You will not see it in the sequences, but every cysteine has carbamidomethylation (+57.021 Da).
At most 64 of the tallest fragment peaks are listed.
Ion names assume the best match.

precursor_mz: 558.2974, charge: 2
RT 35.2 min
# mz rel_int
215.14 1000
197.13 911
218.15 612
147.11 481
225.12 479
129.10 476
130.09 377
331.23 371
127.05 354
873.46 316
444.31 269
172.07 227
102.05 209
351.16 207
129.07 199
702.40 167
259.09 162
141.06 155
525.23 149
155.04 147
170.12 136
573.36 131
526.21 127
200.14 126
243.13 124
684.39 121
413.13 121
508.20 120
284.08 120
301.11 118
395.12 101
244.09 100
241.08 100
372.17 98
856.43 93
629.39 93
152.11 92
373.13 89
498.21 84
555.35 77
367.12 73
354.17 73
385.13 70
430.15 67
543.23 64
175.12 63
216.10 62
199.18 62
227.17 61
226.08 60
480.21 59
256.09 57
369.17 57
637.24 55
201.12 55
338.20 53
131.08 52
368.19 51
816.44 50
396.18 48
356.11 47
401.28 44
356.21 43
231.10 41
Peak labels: 102.05 is a1, 129.10 is y1-H2O, 130.09 is y1-NH3, 147.11 is y1, 172.07 is GN internal, 199.18 is LL-CO internal, 200.14 is y2-H2O, 201.12 is y2-NH3, 215.14 is a2, 216.10 is NE-CO internal, 218.15 is y2, 225.12 is b2-H2O, 226.08 is NE-H2O internal, 227.17 is LL internal, 231.10 is EE-CO internal, 241.08 is EE-H2O internal, 243.13 is b2, 244.09 is NE internal, 259.09 is EE internal, 301.11 is GNE internal, 331.23 is y3, 338.20 is ELL-H2O internal, 354.17 is EEL-H2O internal, 356.21 is ELL internal, 372.17 is EEL internal, 373.13 is NEE internal, 396.18 is b4-H2O, 430.15 is GNEE internal, 444.31 is y4, 525.23 is b5-H2O, 526.21 is b5-NH3, 543.23 is b5, 555.35 is y5-H2O, 573.36 is y5, 684.39 is y6-H2O, 702.40 is y6, 816.44 is y7, 856.43 is y8-NH3, 873.46 is y8
Peptide: ELGNEELLAK
How sure: confident
Chemical formula: C48H82N12O18; From protein: Large ribosomal subunit protein uL29 (rpmC, Q9L0D2); Protein positions: 12-21; Protein's organism: Streptomyces coelicolor; Precursor neutral mass: 1114.580 Da; Order not fixed by the main ion series: E1-L2

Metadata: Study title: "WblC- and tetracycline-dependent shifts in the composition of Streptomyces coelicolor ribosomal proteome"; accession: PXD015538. Material from Streptomyces coelicolor A3(2) was analysed. Sample details: strain: A3(2); material: 70S ribosome fraction; genotype: wild type; treatment: untreated. The protein sample was treated with trypsin for digestion. Fragment spectra were generated by HCD and measured on Q Exactive.